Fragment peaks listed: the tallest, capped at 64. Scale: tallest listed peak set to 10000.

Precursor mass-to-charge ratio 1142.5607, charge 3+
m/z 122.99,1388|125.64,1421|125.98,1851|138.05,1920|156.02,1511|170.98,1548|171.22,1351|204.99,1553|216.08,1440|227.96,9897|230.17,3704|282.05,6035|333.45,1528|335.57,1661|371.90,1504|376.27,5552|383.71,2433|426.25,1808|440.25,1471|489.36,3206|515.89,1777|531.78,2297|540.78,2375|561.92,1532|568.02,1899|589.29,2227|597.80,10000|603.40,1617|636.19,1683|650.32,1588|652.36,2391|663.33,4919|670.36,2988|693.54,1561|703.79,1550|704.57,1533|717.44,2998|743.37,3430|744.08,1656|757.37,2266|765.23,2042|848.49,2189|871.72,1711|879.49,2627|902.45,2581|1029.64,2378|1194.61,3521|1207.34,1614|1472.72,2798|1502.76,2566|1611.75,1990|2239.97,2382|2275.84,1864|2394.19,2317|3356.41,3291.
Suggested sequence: [TMT6plex]-GHLDNISNNMFIGATNYENNEMNNIK[TMT6plex]
Est. probability: 0.99
Molecular formula: C140[13C]8H231N39[15N]2O48S2
Calculated mass: 3424.6546 Da
Error: +1.7 ppm
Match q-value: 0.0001
Species: Drosophila melanogaster
Neutral mass: 3424.660 Da
Order taken from the database: G1-D4, S7-N8, I12-T15, N16-E21
Peak annotations:
m/z 376.27: y1
m/z 489.36: y2
m/z 603.40: y3
m/z 717.44: y4
m/z 848.49: y5
m/z 1611.75: y11
m/z 652.36: b4
m/z 383.71: b5^2
m/z 879.49: b6
m/z 440.25: b6^2
m/z 540.78: b8^2
m/z 1194.61: b9
m/z 597.80: b9^2
m/z 663.33: b10^2
m/z 1472.72: b11
m/z 531.78: b8-18^2
m/z 589.29: b9-17^2
m/z 230.17: cleaved tag

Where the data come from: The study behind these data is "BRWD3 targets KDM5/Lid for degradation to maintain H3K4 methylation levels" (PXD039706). The sample was taken from Drosophila melanogaster. Digestion: trypsin. The measurements used Orbitrap Fusion as the mass spectrometer and HCD for fragmentation.